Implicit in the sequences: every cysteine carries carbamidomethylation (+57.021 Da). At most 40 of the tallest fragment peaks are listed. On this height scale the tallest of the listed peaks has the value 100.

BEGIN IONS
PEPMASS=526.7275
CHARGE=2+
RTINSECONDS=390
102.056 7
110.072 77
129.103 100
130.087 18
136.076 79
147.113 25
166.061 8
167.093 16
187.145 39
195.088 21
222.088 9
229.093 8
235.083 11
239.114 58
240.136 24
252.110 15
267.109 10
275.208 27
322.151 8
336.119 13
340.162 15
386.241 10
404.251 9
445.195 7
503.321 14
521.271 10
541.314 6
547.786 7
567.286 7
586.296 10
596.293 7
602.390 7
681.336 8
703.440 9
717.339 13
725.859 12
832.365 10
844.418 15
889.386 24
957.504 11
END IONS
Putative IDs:
- YGDMTNHSK: 99%
Chemical formula: C43H65N13O16S
Calculated mass: 1051.4393 Da
Mass error: +1.1 ppm
Intensity explained: 48%
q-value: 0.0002
Source protein: Uncharacterized protein (PF3D7_0608600, C6KST4)
Location: 157-165
Taxon: Plasmodium falciparum
Neutral mass: 1051.440 Da
Ion assignments: 110.072 = Imm-H, 129.103 = y1-H2O, 130.087 = y1-NH3, 136.076 = Imm-Y, 147.113 = y1, 336.119 = b3, 445.195 = y8²⁺, 586.296 = y5, 717.339 = y6, 832.365 = y7, 889.386 = y8
Probable co-eluting peptide: THTINNNVNHLSSEHEKK, charge 4, m/z 526.26; its peaks: 239.114 = b2, 275.208 = y2, 340.162 = b3, 404.251 = y3, 541.314 = y4, 567.286 = b5, 681.336 = b6, 844.418 = y7, 957.504 = y8

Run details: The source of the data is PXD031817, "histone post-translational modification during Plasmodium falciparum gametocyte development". The sample derives from Plasmodium falciparum 3D7. The sample: strain: 3D7; material: gametocytes; extract: acid-extracted histones, in-gel digest. Proteolysis: trypsin. Instrument: Q Exactive Plus.